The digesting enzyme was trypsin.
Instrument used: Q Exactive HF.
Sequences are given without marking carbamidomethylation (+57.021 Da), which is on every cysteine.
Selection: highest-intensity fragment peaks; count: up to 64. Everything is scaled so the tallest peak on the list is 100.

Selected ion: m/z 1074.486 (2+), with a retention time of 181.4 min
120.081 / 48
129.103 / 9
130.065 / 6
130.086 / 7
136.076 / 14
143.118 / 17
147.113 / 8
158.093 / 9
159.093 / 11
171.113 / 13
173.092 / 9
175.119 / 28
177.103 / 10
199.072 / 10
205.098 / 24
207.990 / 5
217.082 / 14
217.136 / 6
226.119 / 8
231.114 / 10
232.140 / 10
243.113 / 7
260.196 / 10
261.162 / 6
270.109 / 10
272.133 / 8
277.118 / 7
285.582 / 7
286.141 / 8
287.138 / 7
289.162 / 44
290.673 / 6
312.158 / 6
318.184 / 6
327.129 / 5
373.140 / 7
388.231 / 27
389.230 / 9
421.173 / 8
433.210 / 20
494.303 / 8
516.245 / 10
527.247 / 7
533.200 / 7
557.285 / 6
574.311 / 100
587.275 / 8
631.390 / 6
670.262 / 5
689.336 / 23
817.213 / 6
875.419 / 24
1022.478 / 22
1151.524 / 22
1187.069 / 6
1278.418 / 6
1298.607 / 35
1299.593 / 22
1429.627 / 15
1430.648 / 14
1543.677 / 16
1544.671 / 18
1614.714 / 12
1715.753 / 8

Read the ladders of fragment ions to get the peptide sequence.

At charge 2+, a precursor m/z of 1074.486 gives a neutral mass of 2146.957 Da.

y fragments, read from the C-terminus, starting with one water and one proton (19.018):
y1 175.119: +156.101 = R
y2 232.140: +57.021 = G
y3 289.162: +57.022 = G
y4 388.231: +99.069 = V
y5 574.311: +186.080 = W
y6 689.336: +115.025 = D
y7 875.419: +186.083 = W
y8 1022.478: +147.059 = F
y9 1151.524: +129.046 = E
y10 1298.607: +147.083 = F
y12 1543.677: +245.070 = possibly M + N (order not shown)
y13 1614.714: +71.037 = A
y14 1715.753: +101.039 = T
MH+ exceeds the last y ion by 432.21, corresponding to a gap (residues unknown)

b series from the N-terminal end, starting value H+ (1.007):
b2 205.098: +204.091 = possibly F + G (order not shown)
b3 318.184: +113.086 = L/I
b4 433.210: +115.026 = D

Combined: [gap 204.091]LDTA[gap 245.070]FEFWDWVGGR. These steps give only the mass of each gap. Mass does not tell L from I, so L stands for either.

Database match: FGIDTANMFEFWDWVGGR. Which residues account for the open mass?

FG weighs 204.090, for the gap of 204.091.
NM weighs 245.083, for the gap of 245.070.
The whole peptide comes to 2146.957 Da, against 2146.957 measured.

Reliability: 99%
Assignments: 574.311 y5+, 120.081 imm F, 289.162 y3+, 1298.607 y10+, 175.119 y1+, 388.231 y4+, 205.098 b2+, 875.419 y7+, 689.336 y6+, 1022.478 y8+, 1151.524 y9+, 433.210 b4+, 1544.671 y12+ isotope, 143.118 int. GI-CO, 1543.677 y12+, 1429.627 y11+, 217.082 int. DT, 171.113 int. GI, 1614.714 y13+, 159.093 imm W, 232.140 y2+, 177.103 a2+, 199.072 int. DT-H2O, 516.245 b5-H2O+, 173.092 int. TA, 158.093 y1-NH3+, 587.275 b6-H2O+, 286.141 int. GID, 1715.753 y14+, 272.133 y3-NH3+, 277.118 int. FE, 318.184 b3+, 557.285 y5-NH3+